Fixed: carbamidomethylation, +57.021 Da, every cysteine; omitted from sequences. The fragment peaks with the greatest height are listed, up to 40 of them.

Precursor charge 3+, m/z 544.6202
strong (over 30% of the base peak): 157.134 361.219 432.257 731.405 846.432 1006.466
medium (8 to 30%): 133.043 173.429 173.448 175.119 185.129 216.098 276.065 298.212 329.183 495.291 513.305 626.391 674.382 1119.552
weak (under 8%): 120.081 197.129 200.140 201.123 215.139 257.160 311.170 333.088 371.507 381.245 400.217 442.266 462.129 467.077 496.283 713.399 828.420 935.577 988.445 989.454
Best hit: ALITNICDGELASVR
Reliability: 99%
Modified residues: only the fixed ones
Calculated mass: 1630.8349 Da
Mass error: +2.4 ppm
Matched intensity: 86%
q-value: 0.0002
Organism: Mus musculus
Marked peaks:
133.043 imm(C(cam))
157.134 a2
175.119 y1
185.129 b2
197.129 internal-IT-H2O
215.139 internal-IT
216.098 internal-TN
257.160 y2-NH3
276.065 internal-CD
298.212 b3
329.183 y6-NH3^2
333.088 internal-CDG
361.219 y3
381.245 b4-H2O
432.257 y4
442.266 internal-LITN
462.129 internal-CDGE
495.291 b5-H2O
496.283 b5-NH3
513.305 b5
626.391 b6
674.382 y6
713.399 y7-H2O
731.405 y7
828.420 y8-H2O
846.432 y8
988.445 y9-H2O
1006.466 y9
1119.552 y10

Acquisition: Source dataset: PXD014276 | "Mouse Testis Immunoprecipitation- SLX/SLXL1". Origin (species): Mus musculus. Immunoprecipitation of SLX/SLXL1 from mouse testis lysate followed by mass spectrometry. Testes from wild type, Slx knockout, Slxl1 knockout and double knockout males were compared to identify interacting proteins. Sample conditions: material: testis lysate; treatment: SLX/SLXL1 antibody immunoprecipitation. Digestion protease: trypsin. Fragmentation mode: HCD.